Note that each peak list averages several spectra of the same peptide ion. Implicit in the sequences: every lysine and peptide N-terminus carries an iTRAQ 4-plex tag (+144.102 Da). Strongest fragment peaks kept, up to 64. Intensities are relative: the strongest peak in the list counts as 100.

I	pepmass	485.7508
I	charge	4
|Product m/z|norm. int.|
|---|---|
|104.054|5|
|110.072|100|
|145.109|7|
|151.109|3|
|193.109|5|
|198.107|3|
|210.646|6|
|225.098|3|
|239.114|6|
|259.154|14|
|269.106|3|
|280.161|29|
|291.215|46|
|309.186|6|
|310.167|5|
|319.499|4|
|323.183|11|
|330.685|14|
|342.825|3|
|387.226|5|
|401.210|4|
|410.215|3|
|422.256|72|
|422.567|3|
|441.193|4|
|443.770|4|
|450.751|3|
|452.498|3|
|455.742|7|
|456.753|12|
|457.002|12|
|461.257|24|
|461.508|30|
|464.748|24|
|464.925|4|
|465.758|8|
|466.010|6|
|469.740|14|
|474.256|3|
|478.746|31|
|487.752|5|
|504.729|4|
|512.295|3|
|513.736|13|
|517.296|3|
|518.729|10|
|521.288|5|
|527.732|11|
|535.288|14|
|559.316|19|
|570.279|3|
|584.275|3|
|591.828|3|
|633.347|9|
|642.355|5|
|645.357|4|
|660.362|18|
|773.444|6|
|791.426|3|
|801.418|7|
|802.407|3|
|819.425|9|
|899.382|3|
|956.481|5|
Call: RFS[+79.9663]QSSHLLTHMK
Est. probability: 0.99
Share of listed intensity explained: 73%
Cleavages seen: 8 of 12
Source protein: Zinc finger protein 316 (Znf316, Q6PGE4)
Location: 939-951
Protein's organism: Mus musculus
Residues the ladder does not order: F2-S6
Peaks accounted for:
* 104.054 = imm(M)
* 110.072 = imm(H)
* 145.109 = intact tag
* 151.109 = b1²⁺
* 225.098 = int(SH)
* 239.114 = int(TH)
* 259.154 = b3-H3PO4²⁺
* 269.106 = int(HM)
* 280.161 = y3²⁺
* 291.215 = y1
* 323.183 = b4-H3PO4²⁺
* 330.685 = y4²⁺
* 387.226 = y5²⁺
* 410.215 = b6-H3PO4²⁺
* 422.256 = y2
* 443.770 = y6²⁺
* 461.257 = prec-H3PO4⁴⁺
* 461.508 = prec-H3PO4⁴⁺ 13C
* 478.746 = b7-H3PO4²⁺
* 512.295 = y7²⁺
* 517.296 = b3-H3PO4
* 518.729 = b7-H2O²⁺
* 527.732 = b7²⁺
* 535.288 = b8-H3PO4²⁺
* 559.316 = y3
* 584.275 = b8²⁺
* 591.828 = b9-H3PO4²⁺
* 642.355 = y4-H2O
* 645.357 = b4-H3PO4
* 660.362 = y4
* 773.444 = y5
* 819.425 = b6-H3PO4
* 899.382 = b6-H2O
* 956.481 = b7-H3PO4

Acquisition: The biological source of the sample is Mus musculus. Fragmentation technique: HCD.